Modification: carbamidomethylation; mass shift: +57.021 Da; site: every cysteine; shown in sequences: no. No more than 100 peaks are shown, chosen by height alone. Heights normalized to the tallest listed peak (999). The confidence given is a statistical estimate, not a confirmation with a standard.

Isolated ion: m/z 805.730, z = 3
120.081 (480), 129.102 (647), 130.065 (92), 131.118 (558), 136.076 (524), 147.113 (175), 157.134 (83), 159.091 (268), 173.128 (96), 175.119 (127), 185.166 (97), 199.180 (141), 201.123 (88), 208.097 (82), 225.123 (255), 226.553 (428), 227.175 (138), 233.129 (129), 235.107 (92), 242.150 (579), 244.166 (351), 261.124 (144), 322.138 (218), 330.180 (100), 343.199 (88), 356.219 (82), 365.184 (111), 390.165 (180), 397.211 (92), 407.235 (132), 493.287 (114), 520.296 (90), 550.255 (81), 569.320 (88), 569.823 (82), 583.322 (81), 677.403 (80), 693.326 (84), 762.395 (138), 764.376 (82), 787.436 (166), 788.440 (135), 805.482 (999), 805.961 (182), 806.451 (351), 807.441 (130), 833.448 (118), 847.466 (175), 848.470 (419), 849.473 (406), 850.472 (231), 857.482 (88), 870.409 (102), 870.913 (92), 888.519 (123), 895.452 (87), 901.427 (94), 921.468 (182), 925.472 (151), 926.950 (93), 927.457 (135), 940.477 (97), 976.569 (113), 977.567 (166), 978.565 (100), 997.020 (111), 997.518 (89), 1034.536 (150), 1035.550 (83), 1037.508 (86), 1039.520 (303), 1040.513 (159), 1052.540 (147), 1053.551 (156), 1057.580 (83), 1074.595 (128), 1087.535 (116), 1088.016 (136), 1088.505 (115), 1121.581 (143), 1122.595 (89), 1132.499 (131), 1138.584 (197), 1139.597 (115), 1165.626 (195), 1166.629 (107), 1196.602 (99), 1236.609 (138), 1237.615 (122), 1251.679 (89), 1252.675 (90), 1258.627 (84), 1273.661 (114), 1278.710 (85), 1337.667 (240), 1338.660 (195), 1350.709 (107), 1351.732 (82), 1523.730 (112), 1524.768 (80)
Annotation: y_1-H2O at 129.102, immonium Y at 136.076, y_1 at 147.113, immonium W at 159.091, y_2-NH3 at 201.123, b_2-NH3 at 225.123, b_2 at 242.150, internal TGY at 322.138, b_3 at 343.199, y_3 at 365.184, y_4 at 493.287, y_6 at 677.403, y_15^2 at 870.409, y_15^2 13C at 870.913, y_8 at 921.468, y_16^2 at 926.950, y_16^2 13C at 927.457, y_9 at 1034.536, y_10-CH4SO at 1057.580, y_19^2 at 1087.535, y_10 at 1121.581, y_11 at 1236.609, y_11 13C at 1237.615, y_12-CH4SO at 1273.661, y_12 at 1337.667, y_12 13C at 1338.660, y_13 at 1523.730
Plausible peptides: {"LQTGYLDTWTDSLDEALKM(ox)AK": "99%"}
Modified residues: oxidation on M19
Elemental formula: C106H167N25O37S
Monoisotopic mass: 2414.1675 Da
Matched intensity: 31%
Bond coverage: 14 of 20
Protein: Urocanate hydratase (hutU, H9UEG2)
Residues: 200-220
Order taken from the database: L1-Q2, G4-Y5, D7-T8, D14-E15, A16-L17, M19-A20
Likely also present: KAIKDFFDSILVNYNQLYPK/3 at m/z 806.10, with y_2 at 244.166, y_7 at 925.472, y_8 at 1039.520, b_9 at 1052.540, y_9 at 1138.584, b_10 at 1165.626, b_11 at 1278.710

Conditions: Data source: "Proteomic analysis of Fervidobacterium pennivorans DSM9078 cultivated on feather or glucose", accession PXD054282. The sample derives from Fervidobacterium pennivorans DSM 9078. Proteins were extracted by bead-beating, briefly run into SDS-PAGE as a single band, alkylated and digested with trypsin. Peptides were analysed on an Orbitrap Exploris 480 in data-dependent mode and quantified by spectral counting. Recorded for this sample: strain: DSM 9078; genome: CP003260. Proteolysis was carried out with trypsin. MS instrument: Orbitrap Exploris 480.